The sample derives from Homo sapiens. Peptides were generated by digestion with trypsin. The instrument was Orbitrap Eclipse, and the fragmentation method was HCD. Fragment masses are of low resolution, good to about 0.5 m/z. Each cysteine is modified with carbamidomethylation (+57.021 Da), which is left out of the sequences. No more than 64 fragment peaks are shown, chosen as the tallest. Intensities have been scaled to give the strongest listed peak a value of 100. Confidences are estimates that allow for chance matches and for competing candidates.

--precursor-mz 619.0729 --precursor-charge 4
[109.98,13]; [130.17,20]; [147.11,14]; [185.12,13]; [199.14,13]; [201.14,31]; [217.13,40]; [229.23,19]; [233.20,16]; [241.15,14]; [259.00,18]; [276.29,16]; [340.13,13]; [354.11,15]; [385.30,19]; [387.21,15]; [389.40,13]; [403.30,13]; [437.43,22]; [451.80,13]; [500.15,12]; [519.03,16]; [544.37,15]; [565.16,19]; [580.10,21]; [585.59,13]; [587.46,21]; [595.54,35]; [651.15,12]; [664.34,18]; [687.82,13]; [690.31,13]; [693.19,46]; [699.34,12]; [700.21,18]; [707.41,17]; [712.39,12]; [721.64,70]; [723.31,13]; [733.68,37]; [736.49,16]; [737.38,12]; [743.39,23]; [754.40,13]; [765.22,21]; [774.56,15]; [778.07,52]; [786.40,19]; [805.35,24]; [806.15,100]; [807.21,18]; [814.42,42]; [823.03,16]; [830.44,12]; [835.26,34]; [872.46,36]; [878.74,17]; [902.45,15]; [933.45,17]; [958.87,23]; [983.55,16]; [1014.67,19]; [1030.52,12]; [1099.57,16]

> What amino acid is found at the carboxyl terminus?
Lysine (K)

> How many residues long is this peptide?
The peptide is 22 residues long.

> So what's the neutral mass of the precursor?
2472.262 Da = 4 × (m/z − 1.00728).

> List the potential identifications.
AGHDQVVVLLHDVRDVSVEEEK
P(correct): 99%

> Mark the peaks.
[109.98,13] [immonium H]; [130.17,20] [?]; [147.11,14] [y1]; [185.12,13] [?]; [199.14,13] [?]; [201.14,31] [?]; [217.13,40] [?]; [229.23,19] [?]; [233.20,16] [?]; [241.15,14] [?]; [259.00,18] [?]; [276.29,16] [y2]; [340.13,13] [?]; [354.11,15] [b7^2]; [385.30,19] [?]; [387.21,15] [y3-H2O]; [389.40,13] [?]; [403.30,13] [?]; [437.43,22] [?]; [451.80,13] [?]; [500.15,12] [?]; [519.03,16] [?]; [544.37,15] [?]; [565.16,19] [?]; [580.10,21] [?]; [585.59,13] [b11^2 or b16^3]; [587.46,21] [?]; [595.54,35] [y10^2]; [651.15,12] [?]; [664.34,18] [?]; [687.82,13] [?]; [690.31,13] [?]; [693.19,46] [?]; [699.34,12] [?]; [700.21,18] [?]; [707.41,17] [b7]; [712.39,12] [?]; [721.64,70] [y12^2]; [723.31,13] [?]; [733.68,37] [b20^3]; [736.49,16] [?]; [737.38,12] [?]; [743.39,23] [?]; [754.40,13] [?]; [765.22,21] [?]; [774.56,15] [?]; [778.07,52] [y13^2]; [786.40,19] [?]; [805.35,24] [?]; [806.15,100] [?]; [807.21,18] [?]; [814.42,42] [?]; [823.03,16] [?]; [830.44,12] [?]; [835.26,34] [?]; [872.46,36] [?]; [878.74,17] [?]; [902.45,15] [b9-NH3]; [933.45,17] [y16^2]; [958.87,23] [?]; [983.55,16] [?]; [1014.67,19] [b10-H2O]; [1030.52,12] [?]; [1099.57,16] [b20^2]

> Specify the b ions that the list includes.
b7 and b20.

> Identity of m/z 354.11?
That peak, m/z 354.11, is b7^2: the first 7 residues (AGHDQVV), charge 2+.